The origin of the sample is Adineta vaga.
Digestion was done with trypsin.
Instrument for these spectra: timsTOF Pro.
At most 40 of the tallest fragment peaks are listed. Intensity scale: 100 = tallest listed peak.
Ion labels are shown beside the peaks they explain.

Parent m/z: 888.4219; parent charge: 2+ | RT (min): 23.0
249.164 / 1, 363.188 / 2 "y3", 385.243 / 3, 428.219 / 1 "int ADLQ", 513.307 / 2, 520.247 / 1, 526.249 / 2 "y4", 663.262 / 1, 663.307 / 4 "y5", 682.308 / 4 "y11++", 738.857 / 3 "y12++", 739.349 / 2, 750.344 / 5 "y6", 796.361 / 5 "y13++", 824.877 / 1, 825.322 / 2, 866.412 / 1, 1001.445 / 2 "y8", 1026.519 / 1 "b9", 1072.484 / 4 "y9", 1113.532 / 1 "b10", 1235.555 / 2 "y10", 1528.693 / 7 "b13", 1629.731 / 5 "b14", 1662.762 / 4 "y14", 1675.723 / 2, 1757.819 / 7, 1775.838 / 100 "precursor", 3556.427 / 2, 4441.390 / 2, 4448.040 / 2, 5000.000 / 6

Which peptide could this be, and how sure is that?
LADLQYANHSHYDTK, almost certain, 99%

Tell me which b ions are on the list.
b9, b10, b13 and b14.